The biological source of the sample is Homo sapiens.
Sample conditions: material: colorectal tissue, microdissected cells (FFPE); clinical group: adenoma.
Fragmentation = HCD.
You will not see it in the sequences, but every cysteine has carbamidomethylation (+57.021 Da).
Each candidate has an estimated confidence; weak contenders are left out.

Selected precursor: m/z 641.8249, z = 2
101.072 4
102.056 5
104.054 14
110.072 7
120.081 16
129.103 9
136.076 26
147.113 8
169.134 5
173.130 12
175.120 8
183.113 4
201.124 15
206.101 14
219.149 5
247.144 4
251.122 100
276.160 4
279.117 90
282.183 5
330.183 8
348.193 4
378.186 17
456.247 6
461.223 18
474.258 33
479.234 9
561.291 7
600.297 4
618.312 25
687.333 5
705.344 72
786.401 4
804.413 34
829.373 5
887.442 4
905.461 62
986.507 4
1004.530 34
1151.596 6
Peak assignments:
y(1)+ +K	147.113
y(2)+ +E	276.160
y(4)+ +PT	474.258
y(5)+ +S	561.291
y(6)+ +G	618.312
y(7)+ +S	705.344
y(8)+ +V	804.413
y(9)+ +T	905.461
y(10)+ +V	1004.530
y(11)+ +F	1151.596
b(2)+ +MF	279.117
b(3)+ +V	378.186
b(4)+ +T	479.234
y(1)-H2O+	129.103
y(4)-H2O+	456.247
y(6)-H2O+	600.297
y(7)-H2O+	687.333
y(8)-H2O+	786.401
b(4)-H2O+	461.223
a(2)+	251.122
int(VT-CO)	173.130
int(VT-H2O)	183.113
int(VT)	201.124
int(FV-CO)	219.149
int(FV)	247.144
int(FVT-H2O)	330.183
int(FVT)	348.193
immonium E	102.056
immonium M	104.054
immonium F	120.081
Top hit: MFVTVSGSPTEK [confident, 99%]
Calculated monoisotopic mass: 1281.6275 Da
Order not shown by the fragments: P9-T10